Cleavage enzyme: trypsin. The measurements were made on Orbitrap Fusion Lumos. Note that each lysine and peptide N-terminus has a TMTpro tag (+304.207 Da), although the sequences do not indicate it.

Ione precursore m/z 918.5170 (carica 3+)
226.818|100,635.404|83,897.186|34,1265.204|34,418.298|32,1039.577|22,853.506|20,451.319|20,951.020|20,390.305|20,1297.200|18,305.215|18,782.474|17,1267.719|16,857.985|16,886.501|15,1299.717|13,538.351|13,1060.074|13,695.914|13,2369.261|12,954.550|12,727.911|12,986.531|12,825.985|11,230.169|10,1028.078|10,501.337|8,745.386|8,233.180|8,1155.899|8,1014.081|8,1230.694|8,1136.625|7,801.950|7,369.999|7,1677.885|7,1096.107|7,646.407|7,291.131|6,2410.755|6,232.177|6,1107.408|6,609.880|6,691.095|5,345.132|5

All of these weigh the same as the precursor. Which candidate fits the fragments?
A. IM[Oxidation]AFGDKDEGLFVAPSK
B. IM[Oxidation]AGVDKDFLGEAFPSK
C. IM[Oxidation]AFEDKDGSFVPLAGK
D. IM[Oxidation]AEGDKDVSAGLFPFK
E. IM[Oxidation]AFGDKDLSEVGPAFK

Chosen: B (IM[Oxidation]AGVDKDFLGEAFPSK).

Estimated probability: 0.99
Assigned peaks: 305.215 = cleaved tag; 390.305 = a1; 418.298 = b1; 451.319 = y1; 501.337 = b2-64; 538.351 = y2; 635.404 = y3; 727.911 = b8(2+); 782.474 = y4; 853.506 = y5; 857.985 = b10(2+); 886.501 = b11(2+); 897.186 = precursor-64(3+); 951.020 = b12(2+); 986.531 = b13(2+); 1039.577 = y7; 1060.074 = b14(2+); 1299.717 = y9